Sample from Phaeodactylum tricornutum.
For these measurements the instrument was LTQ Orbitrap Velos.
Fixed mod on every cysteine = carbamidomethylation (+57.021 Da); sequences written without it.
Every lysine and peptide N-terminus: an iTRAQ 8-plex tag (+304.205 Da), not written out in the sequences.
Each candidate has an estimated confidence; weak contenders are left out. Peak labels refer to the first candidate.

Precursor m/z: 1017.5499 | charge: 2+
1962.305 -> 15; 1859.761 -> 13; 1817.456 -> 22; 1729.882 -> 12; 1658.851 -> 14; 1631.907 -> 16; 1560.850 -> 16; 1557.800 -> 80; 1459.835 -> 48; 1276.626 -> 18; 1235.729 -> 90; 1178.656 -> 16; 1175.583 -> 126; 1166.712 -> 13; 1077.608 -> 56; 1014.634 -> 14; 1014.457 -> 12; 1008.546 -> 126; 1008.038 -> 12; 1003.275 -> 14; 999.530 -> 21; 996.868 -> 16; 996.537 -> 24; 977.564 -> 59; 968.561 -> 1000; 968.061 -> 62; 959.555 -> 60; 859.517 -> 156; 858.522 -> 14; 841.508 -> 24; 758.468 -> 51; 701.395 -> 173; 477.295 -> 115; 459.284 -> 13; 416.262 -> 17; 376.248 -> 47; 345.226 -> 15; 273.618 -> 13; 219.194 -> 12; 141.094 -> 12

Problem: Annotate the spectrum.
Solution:
345.226 y3
376.248 b1
416.262 y4
459.284 b2-H2O
477.295 b2
701.395 y7
758.468 b5
841.508 b6-H2O
859.517 b6
968.561 p-H3PO4++
1008.546 p-H2O++
1077.608 y11-H3PO4
1166.712 b9
1175.583 y11
1178.656 y12-H3PO4
1235.729 b10-H3PO4
1276.626 y12
1459.835 y15-H3PO4
1557.800 y15
1560.850 y16-H3PO4
1658.851 y16

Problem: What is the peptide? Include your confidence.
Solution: ATPALTPPLS[+79.9663]PSTAAVR (confidence 0.99)

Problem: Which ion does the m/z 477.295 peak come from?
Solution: The peak at m/z 477.295 is assigned to b2, which represents the first 2 residues (AT), charge 1+.

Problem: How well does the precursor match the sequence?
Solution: Calculation gives m/z 1017.5505, hence an error of -0.6 ppm.

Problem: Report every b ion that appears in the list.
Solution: b1, b2, b5, b6 and b9.

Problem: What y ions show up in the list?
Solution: y3, y4, y7, y11, y12, y15 and y16.